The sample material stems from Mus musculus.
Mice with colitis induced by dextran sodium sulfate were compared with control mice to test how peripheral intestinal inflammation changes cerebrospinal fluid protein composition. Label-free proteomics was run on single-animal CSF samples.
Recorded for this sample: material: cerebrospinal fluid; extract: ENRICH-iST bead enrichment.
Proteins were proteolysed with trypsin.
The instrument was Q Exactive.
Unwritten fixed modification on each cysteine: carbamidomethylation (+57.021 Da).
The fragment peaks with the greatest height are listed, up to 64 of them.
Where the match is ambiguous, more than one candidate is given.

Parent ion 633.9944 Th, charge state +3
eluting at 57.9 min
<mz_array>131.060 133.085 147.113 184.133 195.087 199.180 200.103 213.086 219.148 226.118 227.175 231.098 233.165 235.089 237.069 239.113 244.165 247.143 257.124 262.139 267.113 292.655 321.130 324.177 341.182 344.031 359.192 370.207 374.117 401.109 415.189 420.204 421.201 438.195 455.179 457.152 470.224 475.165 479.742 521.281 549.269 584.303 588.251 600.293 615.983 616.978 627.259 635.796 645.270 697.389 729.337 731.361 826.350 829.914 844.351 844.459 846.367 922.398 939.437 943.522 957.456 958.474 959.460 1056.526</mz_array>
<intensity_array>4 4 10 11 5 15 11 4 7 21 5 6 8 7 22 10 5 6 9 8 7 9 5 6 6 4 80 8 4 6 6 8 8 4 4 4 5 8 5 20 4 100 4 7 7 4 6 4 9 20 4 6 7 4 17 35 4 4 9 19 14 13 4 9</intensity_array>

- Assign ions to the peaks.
  y1 +K 147.113
y2 +D 262.139
y3 +P 359.192
y5 +PQ 584.303
y5^2+ 292.655
y6 +L 697.389
y7 +F 844.459
y8 +V 943.522
b2 +AQ 200.103
b3 +G 257.124
b4 +L 370.207
b6 +TE 600.293
b7 +E 729.337
b9 +DI 957.456
b10 +V 1056.526
y3-H2O 341.182
y4-NH3 470.224
b3-H2O 239.113
b8-H2O 826.350
b9-H2O 939.437
PD internal 213.086
VF-CO internal 219.148
PQ internal 226.118
TE internal 231.098
VF internal 247.143
EED internal 374.117
PQPD internal 438.195
TEED internal 475.165

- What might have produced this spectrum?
  1) AQGLTEEDIVFLPQPDK	high, 99%

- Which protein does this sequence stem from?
  Prostaglandin-H2 D-isomerase (Ptgds, O09114), residues 169 to 185.

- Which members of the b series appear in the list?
  b2, b3, b4, b6, b7, b9 and b10.

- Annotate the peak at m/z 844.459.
  m/z: 844.459 | Ion: y7 | Description: the last 7 residues (FLPQPDK), charge 1+

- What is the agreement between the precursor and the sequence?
  By calculation the m/z is 633.9948, which means an error of -0.6 ppm.